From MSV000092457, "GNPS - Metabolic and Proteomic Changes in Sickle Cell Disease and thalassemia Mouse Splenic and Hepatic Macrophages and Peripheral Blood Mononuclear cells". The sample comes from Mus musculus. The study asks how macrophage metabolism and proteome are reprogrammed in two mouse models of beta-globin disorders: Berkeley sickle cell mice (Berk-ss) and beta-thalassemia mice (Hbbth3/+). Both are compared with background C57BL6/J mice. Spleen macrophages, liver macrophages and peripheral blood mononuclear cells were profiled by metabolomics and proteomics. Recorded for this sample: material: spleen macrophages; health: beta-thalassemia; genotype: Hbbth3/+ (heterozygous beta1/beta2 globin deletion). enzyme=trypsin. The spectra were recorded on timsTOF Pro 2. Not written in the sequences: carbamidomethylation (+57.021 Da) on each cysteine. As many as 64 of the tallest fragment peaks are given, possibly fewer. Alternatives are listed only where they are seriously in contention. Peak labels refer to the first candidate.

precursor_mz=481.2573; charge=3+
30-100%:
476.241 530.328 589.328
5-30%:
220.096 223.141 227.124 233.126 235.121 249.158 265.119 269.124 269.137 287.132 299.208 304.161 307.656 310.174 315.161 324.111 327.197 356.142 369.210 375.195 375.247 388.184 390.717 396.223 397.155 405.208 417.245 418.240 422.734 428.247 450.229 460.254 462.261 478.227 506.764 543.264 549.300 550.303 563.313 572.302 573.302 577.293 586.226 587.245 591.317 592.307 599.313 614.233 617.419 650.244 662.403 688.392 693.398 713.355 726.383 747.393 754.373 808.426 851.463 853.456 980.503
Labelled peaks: 304.161: y2 | 405.208: y3 | 476.241: y4 | 589.328: y5 | 688.392: y6 | 851.463: y7 | 980.503: y8 | 591.317: b5 | 754.373: b6 | 853.456: b7 | 287.132: y2-NH3 | 388.184: y3-NH3 | 572.302: y5-NH3 | 573.302: b5-H2O | 249.158: a2 | 563.313: a5 | 726.383: a6 | 299.208: int LGK | 428.247: int LGKE | 478.227: int GKEY
Leading candidate: YLGKEYVIATER (very strong, 99%)
PTMs: none
Elemental formula: C66H104N16O20
Error: -7.8 ppm
Intensity explained: 51%
Backbone bonds with an ion: 7 of 11
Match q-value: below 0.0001
Organism: Mus musculus
Measured neutral mass: 1440.750 Da
Stretches of unproven order: Y1-K4, E11-R12